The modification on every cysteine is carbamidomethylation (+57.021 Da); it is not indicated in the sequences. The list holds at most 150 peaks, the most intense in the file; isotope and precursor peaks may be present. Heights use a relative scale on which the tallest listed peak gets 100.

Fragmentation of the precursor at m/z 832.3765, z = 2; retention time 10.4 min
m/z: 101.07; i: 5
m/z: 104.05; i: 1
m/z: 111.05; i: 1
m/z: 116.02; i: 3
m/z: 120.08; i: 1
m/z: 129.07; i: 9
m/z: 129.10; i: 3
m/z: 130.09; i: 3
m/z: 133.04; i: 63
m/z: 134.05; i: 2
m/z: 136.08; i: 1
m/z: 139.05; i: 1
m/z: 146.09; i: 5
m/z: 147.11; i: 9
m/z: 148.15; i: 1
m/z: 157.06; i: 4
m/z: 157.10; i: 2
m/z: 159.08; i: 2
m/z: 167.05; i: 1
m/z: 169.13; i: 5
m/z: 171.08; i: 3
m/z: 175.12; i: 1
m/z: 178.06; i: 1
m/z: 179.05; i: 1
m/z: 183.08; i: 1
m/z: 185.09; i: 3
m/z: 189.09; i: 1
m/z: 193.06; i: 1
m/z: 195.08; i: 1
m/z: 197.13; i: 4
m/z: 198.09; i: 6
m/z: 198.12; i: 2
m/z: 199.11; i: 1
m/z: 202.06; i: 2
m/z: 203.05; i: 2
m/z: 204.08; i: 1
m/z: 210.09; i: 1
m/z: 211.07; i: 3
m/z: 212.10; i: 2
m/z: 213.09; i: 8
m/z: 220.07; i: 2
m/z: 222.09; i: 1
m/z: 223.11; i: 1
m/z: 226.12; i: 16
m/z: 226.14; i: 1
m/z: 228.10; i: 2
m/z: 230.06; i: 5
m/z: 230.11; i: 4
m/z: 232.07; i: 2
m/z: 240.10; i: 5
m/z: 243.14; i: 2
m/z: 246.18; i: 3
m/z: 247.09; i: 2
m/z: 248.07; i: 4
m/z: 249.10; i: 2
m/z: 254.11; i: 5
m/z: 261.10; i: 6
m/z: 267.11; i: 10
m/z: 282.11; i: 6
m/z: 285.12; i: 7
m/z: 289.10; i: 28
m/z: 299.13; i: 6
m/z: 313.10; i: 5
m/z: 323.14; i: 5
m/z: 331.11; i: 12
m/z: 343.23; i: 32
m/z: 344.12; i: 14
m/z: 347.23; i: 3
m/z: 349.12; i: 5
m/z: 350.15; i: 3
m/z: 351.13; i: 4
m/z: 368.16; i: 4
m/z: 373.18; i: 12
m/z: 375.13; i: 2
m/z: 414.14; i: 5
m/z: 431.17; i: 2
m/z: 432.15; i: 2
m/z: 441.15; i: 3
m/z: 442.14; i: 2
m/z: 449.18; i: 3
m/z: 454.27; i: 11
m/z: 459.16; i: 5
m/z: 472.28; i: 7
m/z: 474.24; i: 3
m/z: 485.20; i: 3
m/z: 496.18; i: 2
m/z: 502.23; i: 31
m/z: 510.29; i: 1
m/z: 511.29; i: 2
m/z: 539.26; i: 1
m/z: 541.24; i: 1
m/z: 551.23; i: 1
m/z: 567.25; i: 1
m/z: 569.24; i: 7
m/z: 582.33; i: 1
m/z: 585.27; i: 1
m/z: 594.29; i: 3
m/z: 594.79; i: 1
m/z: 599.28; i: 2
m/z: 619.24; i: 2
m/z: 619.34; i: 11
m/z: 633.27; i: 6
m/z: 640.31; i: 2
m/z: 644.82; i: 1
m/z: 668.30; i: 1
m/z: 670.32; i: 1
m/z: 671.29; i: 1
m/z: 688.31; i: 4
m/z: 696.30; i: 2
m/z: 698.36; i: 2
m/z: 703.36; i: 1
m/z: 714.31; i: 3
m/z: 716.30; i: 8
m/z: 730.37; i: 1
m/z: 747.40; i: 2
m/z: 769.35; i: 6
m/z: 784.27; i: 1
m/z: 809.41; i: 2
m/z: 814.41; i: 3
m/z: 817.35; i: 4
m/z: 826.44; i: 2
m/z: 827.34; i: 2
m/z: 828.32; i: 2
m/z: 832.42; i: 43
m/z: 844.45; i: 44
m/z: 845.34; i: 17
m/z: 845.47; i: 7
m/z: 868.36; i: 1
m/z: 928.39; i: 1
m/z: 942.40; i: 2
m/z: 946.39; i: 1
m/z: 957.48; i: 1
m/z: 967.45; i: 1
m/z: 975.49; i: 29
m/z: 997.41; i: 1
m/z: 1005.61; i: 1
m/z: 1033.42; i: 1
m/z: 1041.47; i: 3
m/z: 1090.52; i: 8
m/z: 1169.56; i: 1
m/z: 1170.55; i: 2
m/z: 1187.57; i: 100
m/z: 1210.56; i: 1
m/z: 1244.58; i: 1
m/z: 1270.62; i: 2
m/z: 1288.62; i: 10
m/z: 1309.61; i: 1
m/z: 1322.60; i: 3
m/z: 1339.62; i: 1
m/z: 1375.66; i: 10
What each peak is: 147.11 -> y1; 246.18 -> y2; 343.23 -> y3; 472.28 -> y4; 619.34 -> y5; 747.40 -> y6; 844.45 -> y7; 975.49 -> y8; 1090.52 -> y9; 1187.57 -> y10; 594.29 -> y10 2+; 1288.62 -> y11; 644.82 -> y11 2+; 1375.66 -> y12; 129.07 -> b2; 289.10 -> b3; 129.10 -> y1-H2O; 130.09 -> y1-NH3; 454.27 -> y4-H2O; 730.37 -> y6-NH3; 826.44 -> y7-H2O; 957.48 -> y8-H2O; 1169.56 -> y10-H2O; 1170.55 -> y10-NH3; 1270.62 -> y11-H2O; 111.05 -> b2-H2O; 459.16 -> b5-H2O; 101.07 -> a2; 261.10 -> a3; 169.13 -> internal PV-CO; 171.08 -> internal ST-H2O; 185.09 -> internal PD-CO; 189.09 -> internal ST; 197.13 -> internal PV; 198.12 -> internal PQ-CO; 199.11 -> internal TP; 204.08 -> internal AC-CO; 213.09 -> internal PD; 220.07 -> internal CS-CO; 226.12 -> internal PQ; 230.06 -> internal CS-H2O; 232.07 -> internal AC; 248.07 -> internal CS; 331.11 -> internal CST-H2O; 349.12 -> internal CST; 373.18 -> internal PQF; 502.23 -> internal PQFE; 569.24 -> internal PDMPQ; 599.28 -> internal PQFEP; 716.30 -> internal PDMPQF; 104.05 -> immonium M; 120.08 -> immonium F; 133.04 -> immonium C(cam); 134.05 -> immonium C(cam) isotope
Possible peptides:
#1 GACSTPDMPQFEPVK | 0.99
Formula: C71H110N18O24S2 | Mass error: +0.2 ppm | Explained intensity: 65% | Measured neutral mass: 1662.738 Da | Order not shown by the fragments: G1-A2

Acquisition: Digestion of the proteins employed trypsin. The data come from Orbitrap Fusion Lumos.